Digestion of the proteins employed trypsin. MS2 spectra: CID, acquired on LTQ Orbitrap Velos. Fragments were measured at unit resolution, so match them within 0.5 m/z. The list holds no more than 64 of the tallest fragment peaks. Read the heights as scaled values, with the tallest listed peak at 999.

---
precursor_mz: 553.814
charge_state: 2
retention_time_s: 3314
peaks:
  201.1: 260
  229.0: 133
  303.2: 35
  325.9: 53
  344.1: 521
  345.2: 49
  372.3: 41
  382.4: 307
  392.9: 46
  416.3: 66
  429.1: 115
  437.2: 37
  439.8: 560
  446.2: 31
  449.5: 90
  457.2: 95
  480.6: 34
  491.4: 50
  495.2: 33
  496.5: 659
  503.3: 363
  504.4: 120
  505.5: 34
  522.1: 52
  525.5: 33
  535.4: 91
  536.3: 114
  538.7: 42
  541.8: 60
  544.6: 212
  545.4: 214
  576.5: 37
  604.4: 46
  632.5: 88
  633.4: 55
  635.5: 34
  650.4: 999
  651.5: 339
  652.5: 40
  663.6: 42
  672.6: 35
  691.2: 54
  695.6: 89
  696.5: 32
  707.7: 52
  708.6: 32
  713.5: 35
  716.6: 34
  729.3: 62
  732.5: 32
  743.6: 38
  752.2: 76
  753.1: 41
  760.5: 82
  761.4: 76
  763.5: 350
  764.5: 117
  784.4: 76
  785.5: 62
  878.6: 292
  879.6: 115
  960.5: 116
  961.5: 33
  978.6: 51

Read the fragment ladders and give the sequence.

From precursor m/z 553.814 and charge 2+, the neutral mass comes to 1105.613 Da.

y ladder, read from the C-terminal end, beginning with water plus a proton (19.018):
y2 303.2: +284.2 = tentatively F + H, or H + M(+15.99), or K/Q + R, order unknown
y3 416.3: +113.1 = L/I
y4 503.3: +87.0 = S
y5 650.4: +147.1 = F
y6 763.5: +113.1 = L/I
y7 878.6: +115.1 = D
The whole peptide (MH+) lies 228.0 above the last y ion, matching tentatively D + L/I, or E + V, or M + P, or N + N, order unknown

b ladder as read from the N-terminus, with a proton (1.007) as the base:
b2 229.0: +228.0 = tentatively D + L/I, or E + V, or M + P, or N + N, order unknown
b3 344.1: +115.1 = D
b4 457.2: +113.1 = L/I
b5 604.4: +147.2 = F
b? 960.5: +356.1 = a gap that this step does not resolve
Final b -> MH+ less water: 128.1 = K/Q

b 960.5 plus y 303.2 differs from the neutral mass plus two protons by 156.1 = R

These steps get as far as [gap 228.0]DLFSLR(K/Q), leaving the gaps open. Each L may be isoleucine.

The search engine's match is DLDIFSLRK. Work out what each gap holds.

- DL: calculated 228.111, observed 228.0
Calculated mass 1105.613 Da; observed 1105.613 Da.

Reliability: 0.99
Fragment matches:
- 303.2: y2 +RK
- 416.3: y3 +L
- 503.3: y4 +S
- 650.4: y5 +F
- 763.5: y6 +I
- 382.4: y6(2+)
- 878.6: y7 +D
- 439.8: y7(2+)
- 496.5: y8(2+) +L
- 229.0: b2 +DL
- 344.1: b3 +D
- 457.2: b4 +I
- 604.4: b5 +F
- 960.5: b8 +SLR
- 632.5: y5-H2O
- 201.1: a2
- 544.6: precursor-H2O(2+)
- 504.4: y4 iso1
- 651.5: y5 iso1
- 764.5: y6 iso1
- 879.6: y7 iso1
- 961.5: b8 iso1